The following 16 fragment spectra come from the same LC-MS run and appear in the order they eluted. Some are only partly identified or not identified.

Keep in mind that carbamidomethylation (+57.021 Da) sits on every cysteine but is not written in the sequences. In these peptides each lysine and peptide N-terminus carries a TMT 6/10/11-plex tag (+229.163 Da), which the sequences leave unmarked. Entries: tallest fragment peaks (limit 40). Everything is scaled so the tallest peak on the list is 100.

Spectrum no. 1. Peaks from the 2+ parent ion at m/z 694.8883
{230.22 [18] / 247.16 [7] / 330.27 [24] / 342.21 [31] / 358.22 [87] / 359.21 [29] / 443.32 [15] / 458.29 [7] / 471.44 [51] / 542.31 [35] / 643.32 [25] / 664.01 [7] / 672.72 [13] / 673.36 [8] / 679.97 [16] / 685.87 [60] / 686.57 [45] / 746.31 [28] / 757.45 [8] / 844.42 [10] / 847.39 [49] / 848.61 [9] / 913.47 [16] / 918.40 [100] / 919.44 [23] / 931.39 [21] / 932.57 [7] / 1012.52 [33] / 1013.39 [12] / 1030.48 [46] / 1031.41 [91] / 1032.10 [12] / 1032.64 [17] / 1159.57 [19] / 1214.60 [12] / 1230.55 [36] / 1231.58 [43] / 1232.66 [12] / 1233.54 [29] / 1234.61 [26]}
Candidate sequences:
1) QIATGGSSVPSR, 99%
Monoisotopic mass: 1387.7622 Da
Precursor mass error: -0.1 ppm
Observed mass: 1387.762 Da
Fragment ions: a1 at 330.27, b1 at 358.22, a2 at 443.32, y4 at 458.29, b2 at 471.44, b3 at 542.31, b4 at 643.32, prec-H2O²⁺ at 685.87, y8 at 746.31, b6 at 757.45, b7 at 844.42, y9 at 847.39, b8-H2O at 913.47, y10 at 918.40, y10 isotope at 919.44, b8 at 931.39, b8 isotope at 932.57, b9-H2O at 1012.52, b9-H2O isotope at 1013.39, b9 at 1030.48, y11 at 1031.41, b11 at 1214.60

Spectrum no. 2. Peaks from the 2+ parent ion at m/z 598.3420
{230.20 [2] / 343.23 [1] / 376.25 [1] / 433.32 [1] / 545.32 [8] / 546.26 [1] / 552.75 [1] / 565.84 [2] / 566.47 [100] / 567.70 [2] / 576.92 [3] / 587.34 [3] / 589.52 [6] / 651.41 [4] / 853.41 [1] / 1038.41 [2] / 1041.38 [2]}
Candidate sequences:
1) LSDAM[Oxidation]GK, 90%
Monoisotopic mass: 1194.6684 Da
Precursor mass error: +0.9 ppm
Observed mass: 1194.669 Da
Fragment ions: b1 at 343.23, y1 at 376.25, y2 at 433.32, b3 at 545.32, b3 isotope at 546.26, prec-H2O²⁺ at 589.52, y4 at 651.41, y6 at 853.41

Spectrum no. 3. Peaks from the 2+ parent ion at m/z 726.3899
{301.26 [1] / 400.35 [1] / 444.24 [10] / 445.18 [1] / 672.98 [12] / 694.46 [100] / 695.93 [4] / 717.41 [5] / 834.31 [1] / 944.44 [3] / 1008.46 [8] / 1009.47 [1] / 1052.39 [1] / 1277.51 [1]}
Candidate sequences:
1) AVAM[Oxidation]SSTDGLVR, 55%
2) AVSMSSTDGLVR, 35%
Observed mass: 1450.765 Da
Fragment ions under the best match: b1 at 301.26, y4 at 444.24, y4 isotope at 445.18, prec-H2O²⁺ at 717.41, b8 at 1008.46, b8 isotope at 1009.47, b11 at 1277.51

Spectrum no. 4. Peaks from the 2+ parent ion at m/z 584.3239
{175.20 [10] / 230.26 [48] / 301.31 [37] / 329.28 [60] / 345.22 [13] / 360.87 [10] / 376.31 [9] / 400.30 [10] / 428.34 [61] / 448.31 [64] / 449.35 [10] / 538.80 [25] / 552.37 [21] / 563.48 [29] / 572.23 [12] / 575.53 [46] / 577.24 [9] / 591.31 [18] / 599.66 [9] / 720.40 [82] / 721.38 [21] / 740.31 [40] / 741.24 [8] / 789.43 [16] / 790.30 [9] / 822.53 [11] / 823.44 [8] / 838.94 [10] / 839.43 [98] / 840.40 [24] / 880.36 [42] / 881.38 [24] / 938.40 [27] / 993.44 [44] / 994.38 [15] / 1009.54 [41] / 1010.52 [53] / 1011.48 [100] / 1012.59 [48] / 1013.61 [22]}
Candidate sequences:
1) VVYECLR, 99%
Monoisotopic mass: 1166.6321 Da
Precursor mass error: +1.0 ppm
Observed mass: 1166.633 Da
Fragment ions: y1 at 175.20, a1 at 301.31, b1 at 329.28, a2 at 400.30, b2 at 428.34, y3 at 448.31, y3 isotope at 449.35, a3 at 563.48, prec-H2O²⁺ at 575.53, y4 at 577.24, b3 at 591.31, b4 at 720.40, b4 isotope at 721.38, y5 at 740.31, y5 isotope at 741.24, y6 at 839.43, y6 isotope at 840.40, b5 at 880.36, b5 isotope at 881.38, b6 at 993.44, b6 isotope at 994.38

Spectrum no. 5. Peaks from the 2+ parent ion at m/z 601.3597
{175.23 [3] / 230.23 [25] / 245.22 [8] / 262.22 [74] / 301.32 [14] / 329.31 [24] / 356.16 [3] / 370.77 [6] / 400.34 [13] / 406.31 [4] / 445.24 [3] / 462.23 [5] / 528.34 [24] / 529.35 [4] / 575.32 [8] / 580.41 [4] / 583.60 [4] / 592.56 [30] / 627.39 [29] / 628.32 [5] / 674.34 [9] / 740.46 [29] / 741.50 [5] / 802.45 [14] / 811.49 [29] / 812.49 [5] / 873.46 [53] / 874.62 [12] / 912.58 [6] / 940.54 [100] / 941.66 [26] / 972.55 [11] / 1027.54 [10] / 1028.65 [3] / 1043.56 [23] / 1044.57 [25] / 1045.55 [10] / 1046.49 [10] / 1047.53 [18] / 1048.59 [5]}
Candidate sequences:
1) VAQVLAESR, 99%
Monoisotopic mass: 1200.7029 Da
Precursor mass error: +1.6 ppm
Observed mass: 1200.705 Da
Fragment ions: y1 at 175.23, y2-NH3 at 245.22, y2 at 262.22, a1 at 301.32, b1 at 329.31, b2 at 400.34, y4-NH3 at 445.24, y4 at 462.23, b3 at 528.34, b3 isotope at 529.35, y5 at 575.32, prec-H2O²⁺ at 592.56, b4 at 627.39, b4 isotope at 628.32, y6 at 674.34, b5 at 740.46, b5 isotope at 741.50, y7 at 802.45, b6 at 811.49, b6 isotope at 812.49, y8 at 873.46, y8 isotope at 874.62, a7 at 912.58, b7 at 940.54, b7 isotope at 941.66, b8 at 1027.54, b8 isotope at 1028.65

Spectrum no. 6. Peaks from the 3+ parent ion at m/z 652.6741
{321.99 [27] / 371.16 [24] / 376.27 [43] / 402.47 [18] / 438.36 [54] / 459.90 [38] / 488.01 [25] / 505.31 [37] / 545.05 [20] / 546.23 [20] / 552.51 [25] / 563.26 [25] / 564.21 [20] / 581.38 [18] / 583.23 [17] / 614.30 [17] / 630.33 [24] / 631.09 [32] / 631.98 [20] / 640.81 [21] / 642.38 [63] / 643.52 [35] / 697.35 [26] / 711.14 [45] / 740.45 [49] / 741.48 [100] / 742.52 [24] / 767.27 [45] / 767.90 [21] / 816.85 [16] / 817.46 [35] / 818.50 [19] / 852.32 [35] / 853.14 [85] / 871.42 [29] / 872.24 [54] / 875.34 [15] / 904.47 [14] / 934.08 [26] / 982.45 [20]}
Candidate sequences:
1) TLVANM[Oxidation]VEGVNSGYTR, 90%
Monoisotopic mass: 1954.9985 Da
Precursor mass error: +1.0 ppm
Observed mass: 1955.000 Da
Fragment ions: b8²⁺ at 552.51, y5 at 583.23, b4 at 614.30, b10²⁺ at 630.33, y6 at 697.35, b6 at 875.34, y9 at 982.45

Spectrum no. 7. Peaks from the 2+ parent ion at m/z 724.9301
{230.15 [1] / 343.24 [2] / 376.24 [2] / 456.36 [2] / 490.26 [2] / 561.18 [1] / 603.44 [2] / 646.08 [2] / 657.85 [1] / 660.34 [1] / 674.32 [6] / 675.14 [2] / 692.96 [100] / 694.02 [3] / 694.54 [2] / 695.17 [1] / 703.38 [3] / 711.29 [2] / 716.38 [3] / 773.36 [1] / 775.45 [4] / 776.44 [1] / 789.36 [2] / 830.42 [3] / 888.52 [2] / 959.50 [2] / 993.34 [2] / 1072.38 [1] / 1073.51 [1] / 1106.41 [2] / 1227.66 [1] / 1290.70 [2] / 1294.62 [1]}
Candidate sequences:
1) M[Oxidation]LAVDAINK, 90%
Monoisotopic mass: 1447.8474 Da
Precursor mass error: -1.2 ppm
Observed mass: 1447.846 Da
Fragment ions: y1 at 376.24, b4 at 660.34, y4 at 674.32, y4 isotope at 675.14, b5 at 775.45, b5 isotope at 776.44, y5 at 789.36, y6 at 888.52

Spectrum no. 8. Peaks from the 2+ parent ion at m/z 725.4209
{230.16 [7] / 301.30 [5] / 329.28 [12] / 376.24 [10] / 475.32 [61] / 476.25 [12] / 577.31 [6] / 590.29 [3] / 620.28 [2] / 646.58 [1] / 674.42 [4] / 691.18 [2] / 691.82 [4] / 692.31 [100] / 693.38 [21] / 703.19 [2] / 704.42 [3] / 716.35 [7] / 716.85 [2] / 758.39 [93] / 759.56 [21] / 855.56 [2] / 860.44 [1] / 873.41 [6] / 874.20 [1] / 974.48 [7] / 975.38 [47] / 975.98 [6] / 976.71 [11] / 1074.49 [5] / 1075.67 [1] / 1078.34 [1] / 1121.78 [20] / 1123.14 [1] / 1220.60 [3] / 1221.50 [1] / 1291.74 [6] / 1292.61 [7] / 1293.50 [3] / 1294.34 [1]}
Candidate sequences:
1) VFTDPADVK, 99%
Monoisotopic mass: 1448.8281 Da
Precursor mass error: -0.6 ppm
Observed mass: 1448.827 Da
Fragment ions: a1 at 301.30, b1 at 329.28, y1 at 376.24, y2 at 475.32, b2 at 476.25, b3 at 577.31, y3 at 590.29, b4-H2O at 674.42, b4 at 692.31, b4 isotope at 693.38, prec-H2O²⁺ at 716.35, y5 at 758.39, y5 isotope at 759.56, b6 at 860.44, y6 at 873.41, y7 at 974.48, b7 at 975.38, b8 at 1074.49, b8 isotope at 1075.67

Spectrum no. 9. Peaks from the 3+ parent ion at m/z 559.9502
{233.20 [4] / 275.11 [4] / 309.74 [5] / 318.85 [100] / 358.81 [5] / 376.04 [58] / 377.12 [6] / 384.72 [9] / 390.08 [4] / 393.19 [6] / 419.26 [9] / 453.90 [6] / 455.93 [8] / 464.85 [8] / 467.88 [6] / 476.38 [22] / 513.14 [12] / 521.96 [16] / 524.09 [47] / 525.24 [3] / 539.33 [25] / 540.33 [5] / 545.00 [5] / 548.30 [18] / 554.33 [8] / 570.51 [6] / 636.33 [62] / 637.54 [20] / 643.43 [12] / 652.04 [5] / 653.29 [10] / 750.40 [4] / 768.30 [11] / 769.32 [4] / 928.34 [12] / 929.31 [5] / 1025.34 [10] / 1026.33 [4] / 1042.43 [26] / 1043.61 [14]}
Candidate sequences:
1) FFEDCNPYK, 99%
Monoisotopic mass: 1676.8274 Da
Precursor mass error: +0.8 ppm
Observed mass: 1676.829 Da
Fragment ions: y3²⁺ at 318.85, y4²⁺ or y1 at 376.04, b4²⁺ at 384.72, y5²⁺ or b5-H2O²⁺ at 455.93, b5²⁺ at 464.85, y6²⁺ at 513.14, b6²⁺ at 521.96, b2 at 524.09, b2 isotope at 525.24, y2 at 539.33, y2 isotope at 540.33, y3 at 636.33, b3 at 653.29, y4 at 750.40, b4 at 768.30, b4 isotope at 769.32, b5 at 928.34, b5 isotope at 929.31, y6 at 1025.34, y6 isotope at 1026.33, b6 at 1042.43, b6 isotope at 1043.61

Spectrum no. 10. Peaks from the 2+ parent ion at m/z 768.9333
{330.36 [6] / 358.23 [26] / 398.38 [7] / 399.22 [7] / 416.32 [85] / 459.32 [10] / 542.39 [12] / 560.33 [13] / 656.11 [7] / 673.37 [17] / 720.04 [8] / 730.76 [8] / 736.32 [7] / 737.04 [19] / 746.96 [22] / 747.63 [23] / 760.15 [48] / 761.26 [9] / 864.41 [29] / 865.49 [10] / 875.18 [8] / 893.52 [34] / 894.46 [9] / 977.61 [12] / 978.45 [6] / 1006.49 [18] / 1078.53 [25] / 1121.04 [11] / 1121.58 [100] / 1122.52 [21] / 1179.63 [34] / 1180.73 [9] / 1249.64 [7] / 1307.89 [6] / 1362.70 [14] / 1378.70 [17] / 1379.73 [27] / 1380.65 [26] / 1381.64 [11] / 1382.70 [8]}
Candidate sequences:
1) QTTLGYIDQLR, 99%
Monoisotopic mass: 1535.8510 Da
Precursor mass error: +0.7 ppm
Observed mass: 1535.852 Da
Fragment ions: a1 at 330.36, b1 at 358.23, y3-H2O at 398.38, y3-NH3 at 399.22, y3 at 416.32, b2 at 459.32, b3-H2O at 542.39, b3 at 560.33, b4 at 673.37, prec-H2O²⁺ at 760.15, y7 at 864.41, y7 isotope at 865.49, b6 at 893.52, b6 isotope at 894.46, y8 at 977.61, y8 isotope at 978.45, b7 at 1006.49, y9 at 1078.53, b8 at 1121.58, b8 isotope at 1122.52, y10 at 1179.63, y10 isotope at 1180.73, b9 at 1249.64, b10 at 1362.70

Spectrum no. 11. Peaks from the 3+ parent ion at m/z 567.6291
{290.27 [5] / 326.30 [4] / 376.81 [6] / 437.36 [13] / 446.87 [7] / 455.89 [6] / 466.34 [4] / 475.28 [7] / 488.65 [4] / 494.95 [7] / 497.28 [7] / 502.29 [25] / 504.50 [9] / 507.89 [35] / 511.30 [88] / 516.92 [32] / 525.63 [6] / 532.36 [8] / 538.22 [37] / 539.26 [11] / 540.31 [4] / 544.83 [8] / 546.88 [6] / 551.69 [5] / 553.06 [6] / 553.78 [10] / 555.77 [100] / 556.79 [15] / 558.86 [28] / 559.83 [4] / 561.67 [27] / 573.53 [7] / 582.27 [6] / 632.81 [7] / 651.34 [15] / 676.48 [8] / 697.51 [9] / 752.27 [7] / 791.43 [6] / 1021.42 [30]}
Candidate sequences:
1) YIGLDGTTITM[Oxidation]DR, 99%
Monoisotopic mass: 1699.8654 Da
Precursor mass error: +0.1 ppm
Observed mass: 1699.865 Da
Fragment ions: y2 at 290.27, y5²⁺ at 326.30, y6²⁺ at 376.81, y3 at 437.36, y8-H2O²⁺ at 446.87, y8²⁺ at 455.89, b7-H2O²⁺ at 466.34, b7²⁺ at 475.28, y9-H2O²⁺ at 504.50, b8-H2O²⁺ at 516.92, y4 at 538.22, y4 isotope at 539.26, prec-H2O³⁺ at 561.67, b9-H2O²⁺ at 573.53, b9²⁺ at 582.27, b10²⁺ at 632.81, y5 at 651.34, b4 at 676.48, b11-H2O²⁺ at 697.51, y6 at 752.27, b5 at 791.43

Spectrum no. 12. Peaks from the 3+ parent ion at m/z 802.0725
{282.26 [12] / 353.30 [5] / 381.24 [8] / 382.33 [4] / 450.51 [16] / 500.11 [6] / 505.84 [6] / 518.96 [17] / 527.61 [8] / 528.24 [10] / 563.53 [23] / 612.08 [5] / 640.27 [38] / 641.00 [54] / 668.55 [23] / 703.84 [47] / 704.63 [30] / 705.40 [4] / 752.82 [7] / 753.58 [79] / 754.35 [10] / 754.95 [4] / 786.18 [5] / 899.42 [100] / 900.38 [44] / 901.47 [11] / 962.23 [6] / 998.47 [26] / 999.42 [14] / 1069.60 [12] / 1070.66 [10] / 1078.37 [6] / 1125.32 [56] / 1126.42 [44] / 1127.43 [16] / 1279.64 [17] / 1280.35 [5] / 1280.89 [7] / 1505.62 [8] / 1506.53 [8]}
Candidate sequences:
1) GM[Oxidation]EAM[Oxidation]DTGAPIAVPVGEATLGR, 90%
Monoisotopic mass: 2403.1977 Da
Precursor mass error: -0.8 ppm
Observed mass: 2403.196 Da
Fragment ions: b3²⁺ at 282.26, y9²⁺ at 450.51, b8²⁺ at 527.61, y13²⁺ at 640.27, b11²⁺ at 668.55, b12²⁺ at 703.84, b13²⁺ at 753.58, y16²⁺ at 754.95, y9 at 899.42, y9 isotope at 900.38, y10 at 998.47, y10 isotope at 999.42, y11 at 1069.60, y11 isotope at 1070.66, b9 at 1125.32, b9 isotope at 1126.42, y13 at 1279.64, b13 at 1505.62, b13 isotope at 1506.53

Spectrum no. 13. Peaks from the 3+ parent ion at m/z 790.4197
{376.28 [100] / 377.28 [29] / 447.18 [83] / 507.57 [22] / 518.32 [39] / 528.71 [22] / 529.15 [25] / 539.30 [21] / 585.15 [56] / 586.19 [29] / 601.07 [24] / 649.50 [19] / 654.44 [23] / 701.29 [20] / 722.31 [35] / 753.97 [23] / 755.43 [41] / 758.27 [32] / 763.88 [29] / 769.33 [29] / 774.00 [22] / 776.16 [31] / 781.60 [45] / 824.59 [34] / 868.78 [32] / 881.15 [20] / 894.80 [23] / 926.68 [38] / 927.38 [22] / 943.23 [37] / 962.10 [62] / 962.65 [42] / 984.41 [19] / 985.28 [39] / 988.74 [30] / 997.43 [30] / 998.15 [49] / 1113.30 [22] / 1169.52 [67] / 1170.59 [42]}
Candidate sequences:
1) EQTLNQLLSEM[Oxidation]DGFAAK, 99%
Monoisotopic mass: 2368.2350 Da
Precursor mass error: +1.0 ppm
Observed mass: 2368.237 Da
Fragment ions: y1 at 376.28, y1 isotope at 377.28, y2 at 447.18, y3 at 518.32, b7²⁺ at 528.71, b8²⁺ at 585.15, y9²⁺ at 601.07, b4 at 701.29, y5 at 722.31, b12²⁺ at 824.59, b14²⁺ at 926.68, b6 at 943.23, b15²⁺ at 962.10, y7 at 984.41, y8 at 1113.30, b8 at 1169.52, b8 isotope at 1170.59

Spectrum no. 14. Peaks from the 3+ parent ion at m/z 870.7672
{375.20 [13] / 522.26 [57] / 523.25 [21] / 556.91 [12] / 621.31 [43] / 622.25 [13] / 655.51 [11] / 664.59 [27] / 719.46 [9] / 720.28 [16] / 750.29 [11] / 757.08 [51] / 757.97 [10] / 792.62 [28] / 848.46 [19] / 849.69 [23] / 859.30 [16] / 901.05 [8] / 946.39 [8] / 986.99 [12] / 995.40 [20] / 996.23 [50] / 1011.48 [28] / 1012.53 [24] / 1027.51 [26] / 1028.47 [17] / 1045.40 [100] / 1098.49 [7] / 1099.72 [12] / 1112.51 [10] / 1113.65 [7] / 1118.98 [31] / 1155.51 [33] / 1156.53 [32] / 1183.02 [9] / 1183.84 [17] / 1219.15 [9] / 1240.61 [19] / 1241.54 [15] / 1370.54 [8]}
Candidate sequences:
1) LVGYDAYTQSQGACFVVFEAR, 99%
Monoisotopic mass: 2609.2787 Da
Precursor mass error: +0.4 ppm
Observed mass: 2609.280 Da
Fragment ions: y3 at 375.20, y4 at 522.26, y4 isotope at 523.25, b8²⁺ at 556.91, y5 at 621.31, y5 isotope at 622.25, b10-H2O²⁺ at 655.51, b10²⁺ at 664.59, b11-H2O²⁺ at 719.46, y6 at 720.28, y13²⁺ at 750.29, b12²⁺ at 757.08, b13²⁺ at 792.62, b6 at 848.46, b15²⁺ at 946.39, b16²⁺ at 995.40, b7 at 1011.48, y8 at 1027.51, y8 isotope at 1028.47, b17²⁺ at 1045.40, y9 at 1098.49, b8 at 1112.51, b8 isotope at 1113.65, b18²⁺ at 1118.98, y10 at 1155.51, b19²⁺ at 1183.02, b9 at 1240.61, b9 isotope at 1241.54, y12 at 1370.54

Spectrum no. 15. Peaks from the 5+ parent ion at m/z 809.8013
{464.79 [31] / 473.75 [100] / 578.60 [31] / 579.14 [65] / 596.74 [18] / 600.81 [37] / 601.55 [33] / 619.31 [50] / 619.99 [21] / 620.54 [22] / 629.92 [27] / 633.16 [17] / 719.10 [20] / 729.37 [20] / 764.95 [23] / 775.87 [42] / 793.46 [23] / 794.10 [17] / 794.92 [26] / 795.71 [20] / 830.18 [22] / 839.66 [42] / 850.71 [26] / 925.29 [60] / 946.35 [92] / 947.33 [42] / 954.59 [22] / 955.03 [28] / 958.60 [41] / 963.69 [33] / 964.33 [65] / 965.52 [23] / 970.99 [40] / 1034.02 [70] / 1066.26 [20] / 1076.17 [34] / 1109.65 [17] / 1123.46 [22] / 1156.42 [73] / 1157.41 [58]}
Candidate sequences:
1) KLDIPLVSM[Oxidation]LDTNCDPDLCDVPIPCNDDAVR, 90%
Monoisotopic mass: 4043.9718 Da
Precursor mass error: -0.4 ppm
Observed mass: 4043.970 Da
Fragment ions: b4²⁺ at 464.79, y8²⁺ at 473.75, b10²⁺ at 793.46, b11²⁺ at 850.71, y8 at 946.35, y8 isotope at 947.33, y18²⁺ at 1066.26, y19²⁺ at 1123.46, y10 at 1156.42, y10 isotope at 1157.41

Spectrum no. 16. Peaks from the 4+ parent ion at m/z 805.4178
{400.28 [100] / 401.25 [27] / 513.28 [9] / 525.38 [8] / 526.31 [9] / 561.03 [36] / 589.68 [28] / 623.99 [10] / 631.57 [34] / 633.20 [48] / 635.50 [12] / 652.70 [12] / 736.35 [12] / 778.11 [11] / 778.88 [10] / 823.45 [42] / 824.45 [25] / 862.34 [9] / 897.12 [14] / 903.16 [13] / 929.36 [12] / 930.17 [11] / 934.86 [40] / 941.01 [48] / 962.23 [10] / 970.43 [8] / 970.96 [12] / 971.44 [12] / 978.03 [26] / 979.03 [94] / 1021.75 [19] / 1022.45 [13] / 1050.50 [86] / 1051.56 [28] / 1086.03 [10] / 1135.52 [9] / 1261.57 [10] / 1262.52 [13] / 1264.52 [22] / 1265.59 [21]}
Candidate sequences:
1) YELTSPEAGSPPILATTPIFDM[Oxidation]ELPQR, 99%
Monoisotopic mass: 3217.6420 Da
Precursor mass error: +0.0 ppm
Observed mass: 3217.642 Da
Fragment ions: y3 at 400.28, y3 isotope at 401.25, y4 at 513.28, b7²⁺ at 525.38, y8²⁺ at 526.31, b8²⁺ at 561.03, y10²⁺ at 631.57, b3 at 635.50, b4 at 736.35, b5 at 823.45, y16²⁺ or b16²⁺ at 929.36, y17²⁺ at 978.03, y18²⁺ at 1021.75, y19²⁺ at 1050.50, y20²⁺ at 1086.03, y10 at 1261.57, b10 at 1264.52, b10 isotope at 1265.59

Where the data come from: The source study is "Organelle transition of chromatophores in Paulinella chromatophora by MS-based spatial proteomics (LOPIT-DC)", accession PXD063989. Sample organism: Paulinella chromatophora. The sample: material: cells; channels: 10 differential centrifugation fractions plus whole cell lysate. The proteins underwent trypsin digestion. Run on Orbitrap Fusion Lumos, fragmented with CID. Fragments were measured at unit resolution, so match them within 0.5 m/z.